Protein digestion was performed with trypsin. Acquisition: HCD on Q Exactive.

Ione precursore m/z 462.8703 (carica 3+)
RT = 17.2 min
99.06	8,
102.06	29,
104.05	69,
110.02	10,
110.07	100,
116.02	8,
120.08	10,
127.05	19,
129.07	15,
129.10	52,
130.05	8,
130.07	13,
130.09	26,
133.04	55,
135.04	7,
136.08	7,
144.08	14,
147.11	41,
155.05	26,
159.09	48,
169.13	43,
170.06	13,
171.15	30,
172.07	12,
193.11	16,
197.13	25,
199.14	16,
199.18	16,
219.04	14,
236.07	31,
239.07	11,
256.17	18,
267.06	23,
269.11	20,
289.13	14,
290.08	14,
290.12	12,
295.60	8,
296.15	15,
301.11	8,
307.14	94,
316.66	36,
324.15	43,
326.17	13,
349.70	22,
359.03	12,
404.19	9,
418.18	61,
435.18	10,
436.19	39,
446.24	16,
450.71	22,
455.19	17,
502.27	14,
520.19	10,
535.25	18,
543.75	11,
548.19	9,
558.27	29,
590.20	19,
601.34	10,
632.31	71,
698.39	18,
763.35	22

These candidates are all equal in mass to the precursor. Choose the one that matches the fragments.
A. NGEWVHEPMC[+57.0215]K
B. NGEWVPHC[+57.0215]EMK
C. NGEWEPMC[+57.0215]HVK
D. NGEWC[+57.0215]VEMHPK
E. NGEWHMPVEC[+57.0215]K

E, that is, NGEWHMPVEC[+57.0215]K. Match counts for b and y ions: 6 for A, 5 for B, 5 for C, 5 for D and 11 for E.

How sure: 99%
Marked peaks: imm. E 102.06, imm. M 104.05, imm. H 110.07, y1-H2O+ 129.10, y1-NH3+ 130.09, imm. C(cam) 133.04, a2+ 144.08, y1+ 147.11, b2-NH3+ 155.05, imm. W 159.09, internal PV-CO 169.13, b2+ 172.07, internal PV 197.13, internal HM 269.11, y2-H2O+ 289.13, internal EC[+57.0215] 290.08, y2-NH3+ 290.12, internal WH-CO 296.15, b3+ 301.11, y2+ 307.14, y5++ 316.66, internal WH 324.15, internal PVE 326.17, y3-H2O+ 418.18, y3+ 436.19, y7++ 450.71, internal WHM 455.19, y4+ 535.25, y8++ 543.75, y5+ 632.31, y6+ 763.35